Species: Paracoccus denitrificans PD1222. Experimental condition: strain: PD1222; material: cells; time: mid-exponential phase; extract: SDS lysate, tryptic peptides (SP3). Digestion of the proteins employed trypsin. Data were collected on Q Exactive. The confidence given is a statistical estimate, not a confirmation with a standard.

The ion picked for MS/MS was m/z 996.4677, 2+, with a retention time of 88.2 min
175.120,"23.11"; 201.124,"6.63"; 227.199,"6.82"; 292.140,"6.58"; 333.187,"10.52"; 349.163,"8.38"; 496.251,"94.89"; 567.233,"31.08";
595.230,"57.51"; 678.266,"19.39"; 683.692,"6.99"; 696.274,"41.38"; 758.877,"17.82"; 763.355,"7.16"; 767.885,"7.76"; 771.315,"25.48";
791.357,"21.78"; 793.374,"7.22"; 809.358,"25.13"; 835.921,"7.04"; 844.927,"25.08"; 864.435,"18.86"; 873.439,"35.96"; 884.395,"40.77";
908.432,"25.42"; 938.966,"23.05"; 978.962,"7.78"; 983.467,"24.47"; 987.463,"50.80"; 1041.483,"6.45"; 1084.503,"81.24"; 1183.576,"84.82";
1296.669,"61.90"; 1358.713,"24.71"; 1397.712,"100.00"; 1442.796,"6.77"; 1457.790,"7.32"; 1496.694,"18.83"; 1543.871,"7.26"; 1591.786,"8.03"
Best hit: DMGPGHTIVTVLC(cam)DYGTR
Confidence: 0.99
Modifications: carbamidomethylation on C13; Calculated monoisotopic mass: 1990.9241 Da; Error: -1.6 ppm; Explained intensity: 92%; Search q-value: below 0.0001; Protein: Pyridoxal-5'-phosphate-dependent enzyme, beta subunit (Pden_3861, A1B8T3); Species: Paracoccus denitrificans; Order taken from the database: C13-D14, G16-T17
Interpreted peaks:
175.120  y1
201.124  internal VT
292.140  internal PGH
333.187  y3
349.163  internal GPGH
496.251  y4
567.233  a6
595.230  b6
678.266  b7-H2O
696.274  b7
758.877  y13-H2O++
767.885  y13++
771.315  y6
791.357  b8-H2O
809.358  b8
835.921  y15-H2O++
844.927  y15++
864.435  y16-H2O++
873.439  y16++
884.395  y7
908.432  b9
938.966  y17++
983.467  y8
987.463  precursor-H2O++
1084.503  y9
1183.576  y10
1296.669  y11
1397.712  y12
1496.694  b14
1591.786  y14